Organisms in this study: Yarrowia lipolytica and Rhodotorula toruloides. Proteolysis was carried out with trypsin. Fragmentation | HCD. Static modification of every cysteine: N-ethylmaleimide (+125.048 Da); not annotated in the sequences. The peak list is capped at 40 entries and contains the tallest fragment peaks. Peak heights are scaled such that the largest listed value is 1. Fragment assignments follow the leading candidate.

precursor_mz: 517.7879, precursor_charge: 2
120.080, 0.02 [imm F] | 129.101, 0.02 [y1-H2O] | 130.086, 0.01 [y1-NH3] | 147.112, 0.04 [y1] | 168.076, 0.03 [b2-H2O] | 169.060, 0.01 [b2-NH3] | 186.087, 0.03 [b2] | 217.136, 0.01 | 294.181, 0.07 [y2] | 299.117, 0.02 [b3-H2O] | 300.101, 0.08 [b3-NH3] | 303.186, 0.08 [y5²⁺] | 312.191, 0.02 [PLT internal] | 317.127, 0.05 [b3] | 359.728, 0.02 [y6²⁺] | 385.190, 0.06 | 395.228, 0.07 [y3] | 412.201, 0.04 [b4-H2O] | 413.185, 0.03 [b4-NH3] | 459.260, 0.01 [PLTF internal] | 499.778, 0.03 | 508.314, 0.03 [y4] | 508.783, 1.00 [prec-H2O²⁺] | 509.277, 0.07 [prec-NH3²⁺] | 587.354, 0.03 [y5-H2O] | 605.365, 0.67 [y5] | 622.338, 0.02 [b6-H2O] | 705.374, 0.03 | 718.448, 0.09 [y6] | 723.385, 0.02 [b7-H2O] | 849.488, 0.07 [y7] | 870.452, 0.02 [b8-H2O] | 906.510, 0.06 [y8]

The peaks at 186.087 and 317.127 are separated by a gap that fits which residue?
The residue matching the gap of 131.040 is methionine (M), residue mass 131.040.

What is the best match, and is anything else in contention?
1. QGMLPLTFK 99%